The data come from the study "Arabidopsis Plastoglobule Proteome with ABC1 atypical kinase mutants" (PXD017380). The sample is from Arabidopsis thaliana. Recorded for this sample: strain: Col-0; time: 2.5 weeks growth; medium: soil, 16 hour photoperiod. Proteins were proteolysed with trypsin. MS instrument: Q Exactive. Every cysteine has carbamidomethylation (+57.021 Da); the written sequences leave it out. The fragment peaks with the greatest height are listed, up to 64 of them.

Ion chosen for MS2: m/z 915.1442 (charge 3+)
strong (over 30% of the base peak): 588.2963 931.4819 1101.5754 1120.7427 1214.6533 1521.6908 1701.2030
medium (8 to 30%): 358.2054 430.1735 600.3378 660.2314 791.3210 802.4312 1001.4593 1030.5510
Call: EFNGDDIPIISGSALLAVETLTENPK
How sure: 90%
Modified residues: none; Chemical formula: C121H195N29O43; Mass error: +5.3 ppm; Share of listed intensity explained: 74%; Measured neutral mass: 2742.411 Da; Termini: one end was not made by the enzyme
Peak labels: 358.2054 is y3; 430.1735 is b4-H2O; 588.2963 is y5; 660.2314 is b6-H2O; 791.3210 is b7; 802.4312 is y7; 931.4819 is y8; 1001.4593 is b9; 1030.5510 is y9; 1101.5754 is y10; 1214.6533 is y11